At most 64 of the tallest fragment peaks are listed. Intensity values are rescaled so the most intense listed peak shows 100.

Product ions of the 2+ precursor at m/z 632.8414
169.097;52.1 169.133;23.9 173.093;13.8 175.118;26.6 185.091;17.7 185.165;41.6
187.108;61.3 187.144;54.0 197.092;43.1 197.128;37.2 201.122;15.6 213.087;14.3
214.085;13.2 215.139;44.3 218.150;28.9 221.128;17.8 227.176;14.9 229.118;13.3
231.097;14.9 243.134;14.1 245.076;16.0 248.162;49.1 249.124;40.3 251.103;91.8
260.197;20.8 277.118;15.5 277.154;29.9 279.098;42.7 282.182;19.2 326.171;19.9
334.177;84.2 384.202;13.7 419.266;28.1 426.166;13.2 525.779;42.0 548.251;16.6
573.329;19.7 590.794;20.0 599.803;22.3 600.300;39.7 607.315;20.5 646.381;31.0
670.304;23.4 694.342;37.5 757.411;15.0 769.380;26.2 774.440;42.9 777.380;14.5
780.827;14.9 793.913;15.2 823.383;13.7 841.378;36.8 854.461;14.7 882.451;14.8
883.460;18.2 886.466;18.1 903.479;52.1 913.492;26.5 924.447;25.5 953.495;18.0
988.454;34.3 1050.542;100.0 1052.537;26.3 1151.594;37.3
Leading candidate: ITFEQSEAVLK, confident
PTMs: none
Elemental formula: C57H93N13O19
Precursor error: -2.2 ppm
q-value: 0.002
Protein: Activator of (R)-2-hydroxyglutaryl-CoA dehydratase (aq_276, O66632)
Organism: Aquifex aeolicus
Precursor neutral mass: 1263.668 Da
Specificity: one end was not made by the enzyme
Annotated peaks: a2 187.144, b2-H2O 197.128, b2 215.139, y2 260.197, y9^2 525.779, y6 646.381, y7-NH3 757.411, y7 774.440, y8-NH3 886.466, y8 903.479, b9-NH3 988.454, y9 1050.542, y10 1151.594

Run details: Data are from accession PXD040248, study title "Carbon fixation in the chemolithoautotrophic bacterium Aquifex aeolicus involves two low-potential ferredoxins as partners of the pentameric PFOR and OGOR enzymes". Organism(s): Aquifex aeolicus. Experimental condition: strain: VF5; material: cells; medium: SME mineral medium with thiosulfate under H2/CO2; time: late exponential phase; extract: total protein extract (5% SDS), S-Trap digestion. Proteolysis was carried out with trypsin. Data were collected with HCD fragmentation on Q Exactive.